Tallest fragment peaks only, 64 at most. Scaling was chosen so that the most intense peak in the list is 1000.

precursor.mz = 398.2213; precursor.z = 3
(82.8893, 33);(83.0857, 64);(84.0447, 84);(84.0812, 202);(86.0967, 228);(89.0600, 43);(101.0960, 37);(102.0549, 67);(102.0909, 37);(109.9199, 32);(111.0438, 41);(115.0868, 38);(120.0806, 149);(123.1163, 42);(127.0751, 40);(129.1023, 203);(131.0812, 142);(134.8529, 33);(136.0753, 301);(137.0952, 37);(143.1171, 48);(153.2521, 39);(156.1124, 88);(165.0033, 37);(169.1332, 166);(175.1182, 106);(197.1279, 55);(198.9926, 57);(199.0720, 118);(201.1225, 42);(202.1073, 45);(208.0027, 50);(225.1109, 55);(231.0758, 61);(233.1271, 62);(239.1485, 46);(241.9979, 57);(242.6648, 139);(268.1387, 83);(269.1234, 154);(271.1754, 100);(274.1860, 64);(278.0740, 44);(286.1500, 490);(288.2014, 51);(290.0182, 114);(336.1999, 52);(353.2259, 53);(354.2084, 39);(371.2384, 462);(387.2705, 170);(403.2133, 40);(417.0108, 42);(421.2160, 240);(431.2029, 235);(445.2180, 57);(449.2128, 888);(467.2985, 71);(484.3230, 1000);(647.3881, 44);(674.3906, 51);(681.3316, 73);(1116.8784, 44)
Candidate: ERYPYPVRL (0.99)
Modifications: none | Monoisotopic mass: 1191.6400 Da | Precursor error: +1.7 ppm | Matched intensity: 60% | Backbone bonds with an ion: 6 of 8 | Residues whose order the peaks leave open: E1-R2, R8-L9
Fragment assignments: 84.0447 Imm-E-H2O, 86.0967 Imm-L/I, 102.0549 a1, 136.0753 Imm-Y, 169.1332 internal PV-CO, 197.1279 internal PV, 225.1109 b3 2+, 242.6648 y4 2+, 268.1387 b2-H2O, 269.1234 b2-NH3, 271.1754 y2-NH3, 286.1500 b2, 288.2014 y2, 353.2259 internal PVR, 387.2705 y3, 421.2160 a3, 431.2029 b3-H2O, 449.2128 b3, 467.2985 y4-NH3, 484.3230 y4, 647.3881 y5

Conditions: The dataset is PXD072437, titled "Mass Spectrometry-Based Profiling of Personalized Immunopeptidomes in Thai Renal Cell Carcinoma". The analysed material came from Homo sapiens. Conditions of this sample: material: kidney tumour tissue; clinical group: renal cell carcinoma; extract: HLA class I immunopeptides (W6/32 immunoprecipitation); fraction: 3. Enzyme: none (no digestion step). The instrument used was Q Exactive HF.